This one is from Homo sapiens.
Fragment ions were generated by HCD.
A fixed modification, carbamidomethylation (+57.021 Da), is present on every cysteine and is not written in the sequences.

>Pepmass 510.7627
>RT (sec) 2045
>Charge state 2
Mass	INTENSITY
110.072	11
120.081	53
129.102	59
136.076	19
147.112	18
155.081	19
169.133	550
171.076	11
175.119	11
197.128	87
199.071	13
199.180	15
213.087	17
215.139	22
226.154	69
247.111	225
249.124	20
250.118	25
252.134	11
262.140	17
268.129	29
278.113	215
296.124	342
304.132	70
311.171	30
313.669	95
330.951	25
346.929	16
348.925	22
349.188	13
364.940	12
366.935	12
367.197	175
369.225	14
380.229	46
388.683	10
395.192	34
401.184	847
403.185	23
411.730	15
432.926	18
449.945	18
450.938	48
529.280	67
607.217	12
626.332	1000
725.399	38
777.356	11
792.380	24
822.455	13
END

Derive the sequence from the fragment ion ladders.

Charge 2+ and m/z 510.7627 put the neutral mass of the precursor at 1019.511 Da.

y series read C-terminus first; origin at water plus a proton (19.018):
y2 247.111: +228.093 = a mass that would fit D + L/I, or E + V, or M + P, or N + N
y3 304.132: +57.021 = G
y4 401.184: +97.052 = P
y5 529.280: +128.096 = K
y6 626.332: +97.052 = P
y7 725.399: +99.067 = V
y8 822.455: +97.056 = P
Beyond the last y ion, up to the whole peptide (MH+): 198.06 = an open gap

b ions in order from the N-terminus, measured from a proton (1.007):
b? 199.071: +198.064 = an open gap
b? 296.124: +97.053 = P
b? 395.192: +99.068 = V

The steps fix [gap 198.064]PVPKPG[gap 228.093], where a mass stands for residues that they leave open.

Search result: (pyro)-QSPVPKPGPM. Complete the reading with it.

198.064 Da is (pyro)-QS, whose residues add up to 198.064.
228.093 Da is PM, whose residues add up to 228.093.
Its calculated mass is 1019.511 Da, and the precursor gives 1019.511.

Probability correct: 99%
Peaks accounted for:
y2 247.111
y3 304.132
y4 401.184
y5 529.280
y6 626.332
y6^2+ 313.669
y7 725.399
y8 822.455
y8^2+ 411.730
b2 199.071
b3 296.124
b4 395.192
b3-H2O 278.113
a2 171.076
a3 268.129
a4 367.197
int. PG 155.081
int. PV-CO 169.133
int. PV 197.128
int. PK 226.154
int. PGP 252.134
int. PKPG 380.229